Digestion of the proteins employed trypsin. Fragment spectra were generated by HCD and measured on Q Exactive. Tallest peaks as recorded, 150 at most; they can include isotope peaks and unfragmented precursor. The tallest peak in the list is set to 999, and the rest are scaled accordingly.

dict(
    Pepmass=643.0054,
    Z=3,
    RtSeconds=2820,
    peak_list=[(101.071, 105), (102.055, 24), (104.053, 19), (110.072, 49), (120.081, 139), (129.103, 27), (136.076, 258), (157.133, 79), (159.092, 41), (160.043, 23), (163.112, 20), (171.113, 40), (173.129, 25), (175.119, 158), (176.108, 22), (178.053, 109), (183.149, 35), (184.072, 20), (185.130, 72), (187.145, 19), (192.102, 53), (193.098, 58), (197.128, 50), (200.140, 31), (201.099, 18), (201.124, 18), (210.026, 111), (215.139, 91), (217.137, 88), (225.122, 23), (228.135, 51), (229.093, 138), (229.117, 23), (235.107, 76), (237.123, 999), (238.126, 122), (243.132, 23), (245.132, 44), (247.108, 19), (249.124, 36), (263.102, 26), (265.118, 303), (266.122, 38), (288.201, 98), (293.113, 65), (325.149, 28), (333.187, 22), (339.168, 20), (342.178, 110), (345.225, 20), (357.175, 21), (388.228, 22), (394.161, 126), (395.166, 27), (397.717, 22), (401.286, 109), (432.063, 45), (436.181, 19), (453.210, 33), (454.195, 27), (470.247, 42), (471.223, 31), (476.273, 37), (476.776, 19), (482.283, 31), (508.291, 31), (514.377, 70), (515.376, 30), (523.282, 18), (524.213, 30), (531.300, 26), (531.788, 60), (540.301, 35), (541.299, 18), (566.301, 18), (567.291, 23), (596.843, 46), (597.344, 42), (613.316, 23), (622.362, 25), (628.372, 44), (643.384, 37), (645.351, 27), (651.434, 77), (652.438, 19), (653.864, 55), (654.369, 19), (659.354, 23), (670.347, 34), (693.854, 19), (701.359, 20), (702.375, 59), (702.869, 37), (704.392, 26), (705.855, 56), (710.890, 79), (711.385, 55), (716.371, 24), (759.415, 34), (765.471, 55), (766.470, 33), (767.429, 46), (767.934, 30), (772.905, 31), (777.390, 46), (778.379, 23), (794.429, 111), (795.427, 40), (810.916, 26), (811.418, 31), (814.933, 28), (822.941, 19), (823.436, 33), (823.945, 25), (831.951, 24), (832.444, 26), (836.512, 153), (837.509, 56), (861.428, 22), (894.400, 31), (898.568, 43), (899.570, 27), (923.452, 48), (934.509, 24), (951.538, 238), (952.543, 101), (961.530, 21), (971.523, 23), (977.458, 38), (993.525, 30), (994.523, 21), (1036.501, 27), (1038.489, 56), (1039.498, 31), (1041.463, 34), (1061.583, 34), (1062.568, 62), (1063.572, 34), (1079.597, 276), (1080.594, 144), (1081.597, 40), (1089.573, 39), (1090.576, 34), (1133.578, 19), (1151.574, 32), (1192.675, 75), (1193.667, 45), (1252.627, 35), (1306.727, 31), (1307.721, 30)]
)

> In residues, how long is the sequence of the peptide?
16 residues long.

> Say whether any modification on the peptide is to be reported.
No.

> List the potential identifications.
TYEINNLQDANHLIIR
Confidence: secure

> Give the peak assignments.
237.123  a2
265.118  b2
1079.597  y9
136.076  imm Y
951.538  y8
175.119  y1
836.512  y7
1080.594  y9 13C
229.093  int. NN
394.161  b3
238.126  a2 13C
342.178  int. INN
401.286  y3
101.071  imm Q
952.543  y8 13C
288.201  y2
215.139  int. EI-CO
710.890  y12^2
651.434  y5
1192.675  y10
514.377  y4
293.113  int. YE
1062.568  y9-NH3
531.788  y9-NH3^2
702.375  y12-NH3^2
837.509  y7 13C
765.471  y6
711.385  y12^2 13C
653.864  y11^2
228.135  int. IN
110.072  imm H
767.429  y13^2
596.843  y10^2
597.344  y10^2 13C
1081.597  y9 13C2
266.122  b2 13C
476.273  y8^2
540.301  y9^2
1061.583  y9-H2O
1063.572  y9-NH3 13C
823.436  y14-NH3^2
766.470  y6 13C
471.223  int. EINN
1306.727  y11
200.140  int. IN-CO
767.934  y13^2 13C
515.376  y4 13C
1307.721  y11 13C
645.351  y11-NH3^2
395.166  b3 13C
531.300  y9-H2O^2
823.945  y14-NH3^2 13C
831.951  y14^2
934.509  y8-NH3
102.055  imm E
243.132  int. EI
225.122  int. EI-H2O
357.175  int. EIN
339.168  int. EIN-H2O
476.776  y8^2 13C
654.369  y11^2 13C
822.941  y14-H2O^2
652.438  y5 13C
247.108  b2-H2O
201.099  int. NN-CO

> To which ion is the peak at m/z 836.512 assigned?
The ion y7 accounts for m/z 836.512: the last 7 residues (ANHLIIR), charge 1+.